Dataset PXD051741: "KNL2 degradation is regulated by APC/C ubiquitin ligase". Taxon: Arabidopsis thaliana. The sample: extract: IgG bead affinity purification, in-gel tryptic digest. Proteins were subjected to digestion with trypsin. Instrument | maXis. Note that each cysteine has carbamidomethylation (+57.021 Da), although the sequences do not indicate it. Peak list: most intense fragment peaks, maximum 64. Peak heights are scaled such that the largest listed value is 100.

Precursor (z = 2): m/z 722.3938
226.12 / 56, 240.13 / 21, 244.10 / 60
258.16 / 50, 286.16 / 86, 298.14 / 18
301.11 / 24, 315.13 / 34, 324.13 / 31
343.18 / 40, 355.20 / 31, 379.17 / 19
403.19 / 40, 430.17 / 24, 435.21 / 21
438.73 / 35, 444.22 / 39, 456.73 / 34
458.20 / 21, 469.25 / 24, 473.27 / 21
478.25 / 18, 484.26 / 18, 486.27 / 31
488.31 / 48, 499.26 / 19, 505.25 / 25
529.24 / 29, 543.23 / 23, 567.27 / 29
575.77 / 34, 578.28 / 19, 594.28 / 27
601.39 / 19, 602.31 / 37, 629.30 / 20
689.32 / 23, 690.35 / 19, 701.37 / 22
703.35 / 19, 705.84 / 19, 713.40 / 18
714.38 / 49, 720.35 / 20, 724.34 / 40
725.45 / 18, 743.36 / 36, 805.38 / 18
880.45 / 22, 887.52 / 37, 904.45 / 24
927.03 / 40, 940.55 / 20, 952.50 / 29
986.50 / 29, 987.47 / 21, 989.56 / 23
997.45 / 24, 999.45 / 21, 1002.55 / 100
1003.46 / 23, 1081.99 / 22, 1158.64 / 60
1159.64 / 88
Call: VWGVDGTQLEVIK - confident
Mods: none; Formula: C66H106N16O20; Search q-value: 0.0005; Precursor neutral mass: 1442.773 Da
Matched peaks:
- 1002.55: y9
- 286.16: b2
- 1158.64: y11
- 258.16: a2
- 488.31: y4
- 343.18: b3
- 887.52: y8
- 458.20: WGVD internal
- 601.39: y5
- 713.40: p-H2O^2+